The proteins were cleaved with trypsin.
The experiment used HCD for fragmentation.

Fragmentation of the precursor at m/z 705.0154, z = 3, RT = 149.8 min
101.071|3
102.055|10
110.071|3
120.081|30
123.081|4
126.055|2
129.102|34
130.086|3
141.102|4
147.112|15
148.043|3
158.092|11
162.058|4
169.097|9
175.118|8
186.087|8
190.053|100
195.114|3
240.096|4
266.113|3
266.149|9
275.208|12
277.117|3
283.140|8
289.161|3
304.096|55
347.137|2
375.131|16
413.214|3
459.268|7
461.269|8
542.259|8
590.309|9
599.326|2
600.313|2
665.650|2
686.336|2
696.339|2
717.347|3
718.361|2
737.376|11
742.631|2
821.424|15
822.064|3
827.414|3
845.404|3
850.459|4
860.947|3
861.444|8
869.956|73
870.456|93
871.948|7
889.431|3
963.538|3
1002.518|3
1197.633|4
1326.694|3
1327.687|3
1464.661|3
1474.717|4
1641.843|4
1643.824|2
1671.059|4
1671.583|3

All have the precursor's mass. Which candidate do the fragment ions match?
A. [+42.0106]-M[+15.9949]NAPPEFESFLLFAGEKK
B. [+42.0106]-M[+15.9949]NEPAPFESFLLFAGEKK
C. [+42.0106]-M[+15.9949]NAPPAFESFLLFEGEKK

C, peptide [+42.0106]-M[+15.9949]NAPPAFESFLLFEGEKK.

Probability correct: 0.99
Fragment assignments:
m/z 102.055: immonium E
m/z 120.081: immonium F
m/z 129.102: y1-H2O
m/z 130.086: y1-NH3
m/z 141.102: AP-CO internal
m/z 147.112: y1
m/z 158.092: NA-CO internal
m/z 162.058: a1
m/z 169.097: AP internal
m/z 186.087: NA internal
m/z 190.053: b1
m/z 195.114: PP internal
m/z 240.096: b2-CH4SO
m/z 266.149: APP internal
m/z 275.208: y2
m/z 277.117: FE internal
m/z 283.140: NAP internal
m/z 304.096: b2
m/z 347.137: a3
m/z 375.131: b3
m/z 413.214: PPAF internal
m/z 461.269: y4
m/z 542.259: PPAFE internal
m/z 590.309: y5
m/z 599.326: y10^2
m/z 737.376: y6
m/z 821.424: y14^2
m/z 850.459: y7
m/z 860.947: y15-H2O^2
m/z 861.444: y15-NH3^2
m/z 869.956: y15^2
m/z 870.456: y15^2+i
m/z 963.538: y8
m/z 1197.633: y10
m/z 1326.694: y11
m/z 1327.687: y11+i
m/z 1641.843: y14